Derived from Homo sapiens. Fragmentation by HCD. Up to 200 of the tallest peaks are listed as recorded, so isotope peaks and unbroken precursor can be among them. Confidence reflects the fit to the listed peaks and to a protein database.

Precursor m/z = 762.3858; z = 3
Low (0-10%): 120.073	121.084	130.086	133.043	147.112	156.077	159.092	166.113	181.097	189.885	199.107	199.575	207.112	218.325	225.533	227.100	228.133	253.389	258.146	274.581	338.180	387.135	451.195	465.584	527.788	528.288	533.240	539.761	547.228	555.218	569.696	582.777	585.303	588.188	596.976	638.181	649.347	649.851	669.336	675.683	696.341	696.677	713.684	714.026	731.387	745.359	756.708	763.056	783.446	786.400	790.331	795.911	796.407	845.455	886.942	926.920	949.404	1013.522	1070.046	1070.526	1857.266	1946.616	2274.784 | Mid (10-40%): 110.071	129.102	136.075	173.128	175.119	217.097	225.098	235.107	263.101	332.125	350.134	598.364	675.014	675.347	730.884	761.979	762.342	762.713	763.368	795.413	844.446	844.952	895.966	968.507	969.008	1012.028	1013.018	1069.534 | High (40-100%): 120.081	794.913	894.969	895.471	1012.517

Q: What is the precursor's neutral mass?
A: Taking the proton mass 1.00728 off the m/z and then multiplying by 3 gives 2284.136 Da.

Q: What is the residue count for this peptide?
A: 19 residues in total.

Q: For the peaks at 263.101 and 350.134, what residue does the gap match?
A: With a residue mass of 87.032, serine (S) matches the gap of 87.033.

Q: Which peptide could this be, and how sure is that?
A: FDSFTVQYKDRDGQPQVVR
Probability correct: 0.99
Close rivals: nothing close

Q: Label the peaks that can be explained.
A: 120.081 -> immonium F, 894.969 -> y15²⁺, 895.471 -> y15²⁺ isotope, 794.913 -> y13²⁺, 263.101 -> b2, 795.413 -> y13²⁺ isotope, 1012.028 -> y17²⁺, 844.446 -> y14²⁺, 844.952 -> y14²⁺ isotope, 895.966 -> y15²⁺ 2nd isotope, 235.107 -> a2, 136.075 -> immonium Y, 730.884 -> y12²⁺, 968.507 -> y16²⁺, 1069.534 -> y18²⁺, 175.119 -> y1, 969.008 -> y16²⁺ isotope, 350.134 -> b3, 675.347 -> y17³⁺ isotope, 675.014 -> y17³⁺, 598.364 -> y5, 332.125 -> b3-H2O, 527.788 -> y9²⁺, 649.851 -> y11²⁺ isotope, 795.911 -> y13²⁺ 2nd isotope, 786.400 -> y13-NH3²⁺, 649.347 -> y11²⁺, 756.708 -> prec-NH3³⁺, 675.683 -> y17³⁺ 2nd isotope, 585.303 -> y10²⁺, 783.446 -> y7, 731.387 -> y12²⁺ isotope, 845.455 -> y14²⁺ 2nd isotope, 228.133 -> internal VQ, 796.407 -> y13²⁺ 3rd isotope, 121.084 -> immonium F isotope, 528.288 -> y9²⁺ isotope